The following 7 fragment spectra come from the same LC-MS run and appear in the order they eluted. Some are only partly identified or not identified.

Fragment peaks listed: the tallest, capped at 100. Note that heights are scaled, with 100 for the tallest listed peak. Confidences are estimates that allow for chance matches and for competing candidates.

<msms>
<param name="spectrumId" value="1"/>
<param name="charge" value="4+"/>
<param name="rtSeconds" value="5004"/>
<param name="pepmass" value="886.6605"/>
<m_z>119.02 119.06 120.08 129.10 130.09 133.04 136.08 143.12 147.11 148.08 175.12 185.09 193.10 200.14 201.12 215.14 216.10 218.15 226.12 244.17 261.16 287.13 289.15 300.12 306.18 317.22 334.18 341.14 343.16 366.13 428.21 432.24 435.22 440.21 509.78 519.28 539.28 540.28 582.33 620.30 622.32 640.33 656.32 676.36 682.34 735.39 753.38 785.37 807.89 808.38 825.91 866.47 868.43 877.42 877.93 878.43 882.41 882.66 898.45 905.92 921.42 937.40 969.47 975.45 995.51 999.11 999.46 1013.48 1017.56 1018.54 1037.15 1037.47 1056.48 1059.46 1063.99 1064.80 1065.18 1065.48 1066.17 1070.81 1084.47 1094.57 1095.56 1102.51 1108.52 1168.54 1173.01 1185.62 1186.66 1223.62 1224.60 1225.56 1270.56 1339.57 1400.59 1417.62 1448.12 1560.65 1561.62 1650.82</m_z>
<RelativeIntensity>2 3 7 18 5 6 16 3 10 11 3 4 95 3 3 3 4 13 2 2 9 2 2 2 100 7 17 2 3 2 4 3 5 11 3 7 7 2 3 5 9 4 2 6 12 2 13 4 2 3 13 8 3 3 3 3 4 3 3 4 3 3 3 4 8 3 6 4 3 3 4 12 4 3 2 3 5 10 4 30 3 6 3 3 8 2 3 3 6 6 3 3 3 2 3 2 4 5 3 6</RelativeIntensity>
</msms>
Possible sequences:
1. (cam)-YLTNAYSRDEFTNTC(cam)PSDKEVEIAYSDVAK, 0.85
2. something unlisted, 0.15
Species: Homo sapiens
Peak assignments:
120.08 imm(F)
129.10 y1-H2O
130.09 y1-NH3
133.04 imm(C(cam))
136.08 imm(Y)
147.11 y1
185.09 internal PS
193.10 a1
200.14 y2-H2O
201.12 y2-NH3
215.14 internal LT
216.10 internal TN
218.15 y2
287.13 internal TNA
300.12 internal PSD
306.18 a2
317.22 y3
334.18 b2
366.13 internal YSD
428.21 internal PSDK
432.24 y4
435.22 b3
519.28 y5
539.28 y10-NH3^2
620.30 b5
656.32 internal PSDKEV
676.36 y12^2
682.34 y6
753.38 y7
825.91 y15^2
866.47 y8
882.41 parent-NH3^4
882.66 parent-NH3^4+i
905.92 y16^2
975.45 y25^3
995.51 y9
999.11 y26^3
1013.48 y18^2
1037.15 y27^3
1063.99 y19^2
1070.81 y28^3
1094.57 y10
1108.52 y29^3
1223.62 y11
1270.56 b10
1339.57 b22^2
1417.62 b11
1650.82 y15

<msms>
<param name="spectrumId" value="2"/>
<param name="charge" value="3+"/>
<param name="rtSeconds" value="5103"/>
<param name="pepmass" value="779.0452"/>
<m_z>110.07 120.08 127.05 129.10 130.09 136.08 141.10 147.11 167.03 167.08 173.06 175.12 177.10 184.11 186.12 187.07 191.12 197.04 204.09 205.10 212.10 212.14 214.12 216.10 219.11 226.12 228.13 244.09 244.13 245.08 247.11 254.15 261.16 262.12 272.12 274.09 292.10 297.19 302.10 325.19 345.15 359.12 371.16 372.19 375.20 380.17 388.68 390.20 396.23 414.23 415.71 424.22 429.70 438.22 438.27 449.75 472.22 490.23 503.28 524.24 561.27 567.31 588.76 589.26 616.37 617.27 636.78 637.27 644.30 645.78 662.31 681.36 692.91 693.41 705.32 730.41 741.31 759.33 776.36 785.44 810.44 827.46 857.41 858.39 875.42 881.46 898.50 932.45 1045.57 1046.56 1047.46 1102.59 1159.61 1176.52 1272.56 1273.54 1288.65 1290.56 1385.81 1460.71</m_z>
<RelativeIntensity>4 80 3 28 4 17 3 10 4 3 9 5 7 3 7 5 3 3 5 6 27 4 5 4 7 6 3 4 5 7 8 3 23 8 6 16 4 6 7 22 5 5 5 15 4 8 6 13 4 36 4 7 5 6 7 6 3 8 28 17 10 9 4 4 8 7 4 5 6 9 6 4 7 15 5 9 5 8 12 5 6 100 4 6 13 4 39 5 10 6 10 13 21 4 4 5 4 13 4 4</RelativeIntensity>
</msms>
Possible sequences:
1. (+26)-YGKDATNVGDEGGFAPNILENK, 0.75
2. something unlisted, 0.25
Peak assignments:
120.08 imm(F)
129.10 y1-H2O
130.09 y1-NH3
136.08 imm(Y)
147.11 y1
173.06 internal GD
177.10 internal GF-CO
184.11 internal PN-CO
186.12 internal GK
187.07 internal DA
205.10 internal GF
212.10 internal PN
214.12 internal NV
216.10 internal TN
219.11 a2
228.13 internal NI
244.09 internal EN
244.13 y2-NH3
245.08 internal DE
247.11 b2
261.16 y2
262.12 internal GGF
272.12 internal VGD
302.10 internal GDE
325.19 internal PNI
359.12 internal GDEG
372.19 y3-H2O
375.20 b3
380.17 b7-NH3^2
388.68 b7^2
390.20 y3
396.23 internal APNI
414.23 y7^2
429.70 b8-NH3^2
438.22 b8^2
438.27 internal PNIL
449.75 y8^2
472.22 b4-H2O
490.23 b4
503.28 y4
524.24 b10^2
561.27 b5
567.31 internal PNILE
588.76 b11^2
589.26 b11^2+i
616.37 y5
617.27 b12^2
636.78 b13-H2O^2
637.27 b13-NH3^2
644.30 b6-H2O
645.78 b13^2
662.31 b6
681.36 internal PNILEN
730.41 y6
759.33 b7-NH3
776.36 b7
810.44 y7-NH3
827.46 y7
857.41 b8-H2O
858.39 b8-NH3
875.42 b8
881.46 y8-NH3
898.50 y8
932.45 b9
1045.57 y9
1047.46 b10
1102.59 y10
1159.61 y11
1176.52 b11
1272.56 b13-H2O
1273.54 b13-NH3
1288.65 y12
1290.56 b13
1460.71 y14

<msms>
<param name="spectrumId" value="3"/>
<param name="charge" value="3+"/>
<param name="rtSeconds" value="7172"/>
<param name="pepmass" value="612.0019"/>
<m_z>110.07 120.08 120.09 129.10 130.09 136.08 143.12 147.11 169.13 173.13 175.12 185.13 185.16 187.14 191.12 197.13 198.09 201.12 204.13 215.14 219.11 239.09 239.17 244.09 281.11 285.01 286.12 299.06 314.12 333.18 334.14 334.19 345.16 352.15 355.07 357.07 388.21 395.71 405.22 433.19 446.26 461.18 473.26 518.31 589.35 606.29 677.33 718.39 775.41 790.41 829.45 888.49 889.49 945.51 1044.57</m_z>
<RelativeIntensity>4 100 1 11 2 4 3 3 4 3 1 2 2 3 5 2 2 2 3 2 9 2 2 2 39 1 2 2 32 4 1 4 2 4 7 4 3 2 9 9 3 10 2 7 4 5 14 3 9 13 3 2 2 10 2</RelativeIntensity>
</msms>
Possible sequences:
1. (+26)-VAHALAEGLGVIAC(cam)IGEK, 0.85
2. something unlisted, 0.15
Species: Homo sapiens
Peak assignments:
110.07 imm(H)
129.10 y1-H2O
130.09 y1-NH3
147.11 y1
169.13 a2
197.13 b2
333.18 y3
334.19 b3
345.16 internal IAC(cam)
388.21 b8^2
395.71 y7^2
405.22 b4
446.26 y4
473.26 b10^2
518.31 b5
589.35 b6
606.29 y5
677.33 y6
718.39 b7
775.41 b8
790.41 y7
888.49 b9
889.49 b9+i
945.51 b10
1044.57 b11

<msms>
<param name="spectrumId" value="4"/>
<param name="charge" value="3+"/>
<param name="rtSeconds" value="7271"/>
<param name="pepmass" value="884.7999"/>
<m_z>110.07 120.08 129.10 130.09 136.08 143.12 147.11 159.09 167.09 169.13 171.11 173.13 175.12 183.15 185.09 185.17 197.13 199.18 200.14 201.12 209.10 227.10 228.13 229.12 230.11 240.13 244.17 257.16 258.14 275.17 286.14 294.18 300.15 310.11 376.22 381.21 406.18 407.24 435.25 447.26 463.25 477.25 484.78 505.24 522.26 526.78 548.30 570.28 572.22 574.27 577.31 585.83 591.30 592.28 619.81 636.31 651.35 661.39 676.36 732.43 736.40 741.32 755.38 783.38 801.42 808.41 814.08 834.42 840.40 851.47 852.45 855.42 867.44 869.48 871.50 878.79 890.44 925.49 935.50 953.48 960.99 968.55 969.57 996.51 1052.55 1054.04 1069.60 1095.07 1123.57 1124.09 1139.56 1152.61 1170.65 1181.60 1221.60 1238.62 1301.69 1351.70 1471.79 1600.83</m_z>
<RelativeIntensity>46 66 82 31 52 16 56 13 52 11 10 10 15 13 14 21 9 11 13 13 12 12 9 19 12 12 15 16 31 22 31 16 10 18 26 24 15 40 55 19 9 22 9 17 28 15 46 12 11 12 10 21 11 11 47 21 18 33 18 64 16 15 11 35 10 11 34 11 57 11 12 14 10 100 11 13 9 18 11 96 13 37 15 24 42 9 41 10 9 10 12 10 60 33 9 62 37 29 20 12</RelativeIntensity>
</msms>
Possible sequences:
1. VIH(cam)DNFGIVEGLMTTVHAITATQK, 0.65
2. something unlisted, 0.35
Peak assignments:
110.07 imm(H)
120.08 imm(F)
129.10 y1-H2O
130.09 y1-NH3
143.12 internal GI-CO
147.11 y1
171.11 internal GI
173.13 internal TV-CO
185.17 a2
201.12 internal TV
209.10 internal HA
229.12 internal VE
230.11 internal TQ
257.16 y2-H2O
258.14 y2-NH3
275.17 y2
286.14 internal VEG
300.15 internal EGL
310.11 internal H(cam)D
376.22 y3
407.24 b3
435.25 y8^2
447.26 y4
477.25 b8^2
484.78 y9^2
522.26 b4
526.78 b9^2
548.30 y5
577.31 y11-NH3^2
585.83 y11^2
591.30 b10^2
619.81 b11^2
636.31 b5
651.35 y12^2
661.39 y6
676.36 b12^2
732.43 y7
736.40 y14^2
755.38 a6
783.38 b6
814.08 y22^3
840.40 b7
851.47 y8-H2O
869.48 y8
878.79 parent-H2O^3
925.49 a8
935.50 y18^2
953.48 b8
960.99 b17^2
968.55 y9
996.51 b18^2
1052.55 b9
1069.60 y10
1123.57 y21^2
1170.65 y11
1181.60 b10
1221.60 b11-NH3
1238.62 b11
1301.69 y12
1351.70 b12
1471.79 y14
1600.83 y15

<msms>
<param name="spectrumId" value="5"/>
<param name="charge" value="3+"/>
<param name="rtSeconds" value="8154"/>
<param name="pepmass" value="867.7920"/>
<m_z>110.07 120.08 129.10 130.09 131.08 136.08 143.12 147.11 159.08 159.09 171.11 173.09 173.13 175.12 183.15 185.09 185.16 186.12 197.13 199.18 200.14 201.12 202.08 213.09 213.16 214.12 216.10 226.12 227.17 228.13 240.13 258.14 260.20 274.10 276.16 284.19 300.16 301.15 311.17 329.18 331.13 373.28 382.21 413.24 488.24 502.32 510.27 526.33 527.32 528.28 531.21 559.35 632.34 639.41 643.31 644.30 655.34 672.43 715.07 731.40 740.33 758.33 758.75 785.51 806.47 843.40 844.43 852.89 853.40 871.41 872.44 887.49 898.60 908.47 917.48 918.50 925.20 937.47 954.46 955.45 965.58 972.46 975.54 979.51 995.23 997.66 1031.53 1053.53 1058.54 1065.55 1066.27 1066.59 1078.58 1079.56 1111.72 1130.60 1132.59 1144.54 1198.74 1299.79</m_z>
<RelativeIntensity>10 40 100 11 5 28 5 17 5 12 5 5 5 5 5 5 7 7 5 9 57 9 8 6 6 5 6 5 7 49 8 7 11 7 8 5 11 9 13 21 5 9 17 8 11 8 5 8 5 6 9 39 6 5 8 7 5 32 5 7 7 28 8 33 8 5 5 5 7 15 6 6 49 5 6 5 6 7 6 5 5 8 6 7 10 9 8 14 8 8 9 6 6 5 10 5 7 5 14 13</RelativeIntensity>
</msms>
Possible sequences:
1. (cam)-VATAQDDITGDGTTSNVLIIGELLK, 0.70
2. something unlisted, 0.30
Peak assignments:
129.10 a1
130.09 y1-NH3
131.08 internal TG-CO
143.12 internal IG-CO
147.11 y1
159.08 internal TG
171.11 internal IG
173.09 internal AT
185.16 internal VL-CO
186.12 internal NV-CO
199.18 internal LI-CO
200.14 a2
202.08 internal SN
213.16 internal VL
214.12 internal NV
227.17 internal LI
228.13 b2
260.20 y2
274.10 internal TGD
300.16 internal IGE
301.15 internal TAQ
311.17 b3-H2O
329.18 b3
331.13 internal TGDG
373.28 y3
382.21 b4-H2O
413.24 internal IIGE
502.32 y4
510.27 b5-H2O
528.28 b5
559.35 y5
643.31 b6
672.43 y6
740.33 b7-H2O
758.33 b7
785.51 y7
853.40 b8-H2O
871.41 b8
898.60 y8
954.46 b9-H2O
972.46 b9
997.66 y9
1198.74 y11
1299.79 y12

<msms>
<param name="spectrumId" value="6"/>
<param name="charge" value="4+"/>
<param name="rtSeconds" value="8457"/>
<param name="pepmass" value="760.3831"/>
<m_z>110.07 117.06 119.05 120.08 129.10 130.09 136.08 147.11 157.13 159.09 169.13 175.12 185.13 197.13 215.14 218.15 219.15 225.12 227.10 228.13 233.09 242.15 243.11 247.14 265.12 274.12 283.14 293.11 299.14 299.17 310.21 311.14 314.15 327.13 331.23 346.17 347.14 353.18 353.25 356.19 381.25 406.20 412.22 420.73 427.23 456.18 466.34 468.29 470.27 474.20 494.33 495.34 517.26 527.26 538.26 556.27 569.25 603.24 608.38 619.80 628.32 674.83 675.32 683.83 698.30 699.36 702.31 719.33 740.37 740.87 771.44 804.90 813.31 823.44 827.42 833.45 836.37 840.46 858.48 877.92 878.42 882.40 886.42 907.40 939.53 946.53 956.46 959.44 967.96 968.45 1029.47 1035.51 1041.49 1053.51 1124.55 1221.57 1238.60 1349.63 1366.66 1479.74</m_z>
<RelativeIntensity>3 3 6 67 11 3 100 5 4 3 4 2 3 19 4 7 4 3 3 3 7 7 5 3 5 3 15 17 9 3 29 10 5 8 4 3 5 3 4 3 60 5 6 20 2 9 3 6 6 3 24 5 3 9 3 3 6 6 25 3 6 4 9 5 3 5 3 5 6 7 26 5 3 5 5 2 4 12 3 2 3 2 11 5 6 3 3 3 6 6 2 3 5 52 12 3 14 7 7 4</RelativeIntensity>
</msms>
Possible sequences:
1. (+26)-LGLALNYSVFYYEIQNAPEQAC(cam)HLAK, 0.90
Species: Homo sapiens
Peak assignments:
110.07 imm(H)
120.08 imm(F)
129.10 y1-H2O
130.09 y1-NH3
136.08 imm(Y)
147.11 y1
157.13 internal LA-CO
169.13 a2
185.13 internal LA
197.13 b2
218.15 y2
219.15 internal VF-CO
227.10 internal PE
228.13 internal LN
242.15 internal IQ
243.11 internal QN
247.14 internal VF
265.12 internal YE-CO
283.14 internal FY-CO
293.11 internal YE
299.14 internal YY-CO
299.17 internal ALN
310.21 b3
311.14 internal FY
314.15 internal QNA
327.13 internal YY
331.23 y3
353.25 a4
356.19 internal IQN
381.25 b4
406.20 internal YEI
427.23 internal IQNA
456.18 internal YYE
466.34 a5
468.29 y4
474.20 internal FYY
494.33 b5
527.26 y9^2
603.24 internal FYYE
608.38 b6
619.80 y11^2
628.32 y5
674.83 y12-H2O^2
675.32 y12-NH3^2
683.83 y12^2
699.36 y6
740.37 y13^2
740.87 y13^2+i
771.44 b7
804.90 y14^2
827.42 y7
840.46 b8-H2O
858.48 b8
877.92 y15-NH3^2
878.42 y15-NH3^2+i
886.42 y15^2
939.53 b9-H2O
956.46 y8
959.44 y16-NH3^2
967.96 y16^2
1035.51 y9-H2O
1041.49 y17^2
1053.51 y9
1124.55 y10
1221.57 y11-NH3
1238.60 y11
1349.63 y12-NH3
1366.66 y12
1479.74 y13

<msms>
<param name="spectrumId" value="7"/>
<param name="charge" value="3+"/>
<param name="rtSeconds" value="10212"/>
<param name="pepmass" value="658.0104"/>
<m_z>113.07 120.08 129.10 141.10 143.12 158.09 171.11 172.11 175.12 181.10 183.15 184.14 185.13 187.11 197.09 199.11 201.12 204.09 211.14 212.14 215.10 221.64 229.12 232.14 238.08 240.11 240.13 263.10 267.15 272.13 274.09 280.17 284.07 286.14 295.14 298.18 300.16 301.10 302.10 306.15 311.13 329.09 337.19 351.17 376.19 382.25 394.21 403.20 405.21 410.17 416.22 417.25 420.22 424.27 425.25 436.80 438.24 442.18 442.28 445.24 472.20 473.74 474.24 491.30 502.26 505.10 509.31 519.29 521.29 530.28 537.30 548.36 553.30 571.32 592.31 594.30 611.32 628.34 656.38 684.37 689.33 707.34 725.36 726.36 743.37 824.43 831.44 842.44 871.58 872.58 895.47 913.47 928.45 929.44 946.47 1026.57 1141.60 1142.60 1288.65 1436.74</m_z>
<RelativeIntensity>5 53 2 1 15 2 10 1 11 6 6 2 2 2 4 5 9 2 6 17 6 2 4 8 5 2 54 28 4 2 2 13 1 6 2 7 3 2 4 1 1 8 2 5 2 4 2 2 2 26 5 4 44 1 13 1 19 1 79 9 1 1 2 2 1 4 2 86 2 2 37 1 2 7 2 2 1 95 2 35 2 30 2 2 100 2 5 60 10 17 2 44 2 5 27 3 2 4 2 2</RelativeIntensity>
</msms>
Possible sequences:
1. (+26)-VNPTVFFDIAVDGEPLGR, 0.90
Species: Homo sapiens
Peak assignments:
120.08 imm(F)
143.12 internal AV-CO
158.09 y1-NH3
171.11 internal AV
175.12 y1
181.10 internal PT-H2O
183.15 internal PL-CO
185.13 internal IA
187.11 internal VD-CO
199.11 internal PT
201.12 internal TV
211.14 internal PL
212.14 a2
215.10 internal VD
221.64 y4^2
229.12 internal DI
232.14 y2
240.13 b2
263.10 internal FD
267.15 internal FF-CO
272.13 internal VDG
280.17 internal PTV-H2O
286.14 internal AVD
295.14 internal FF
298.18 internal PTV
300.16 internal DIA
302.10 internal DGE
337.19 b3
376.19 internal FDI
394.21 internal VFF
410.17 internal FFD
420.22 b4-H2O
424.27 y4-H2O
425.25 y4-NH3
438.24 b4
442.28 y4
445.24 internal PTVF
509.31 a5
519.29 b5-H2O
537.30 b5
571.32 y5
592.31 internal PTVFF
611.32 y6-NH3
628.34 y6
656.38 a6
684.37 b6
707.34 internal PTVFFD
725.36 y7-H2O
743.37 y7
824.43 y8-H2O
831.44 b7
842.44 y8
913.47 y9
928.45 b8-H2O
929.44 b8-NH3
946.47 b8
1288.65 y12

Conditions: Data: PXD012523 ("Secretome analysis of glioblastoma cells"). The analysed material came from Homo sapiens. Sample conditions: strain: LN308 glioblastoma cell line; material: conditioned medium (secretome); medium: serum-free DMEM; extract: ethanol-precipitated proteins, tryptic digest. Digested with trypsin. MS2 spectra: HCD, acquired on Q Exactive.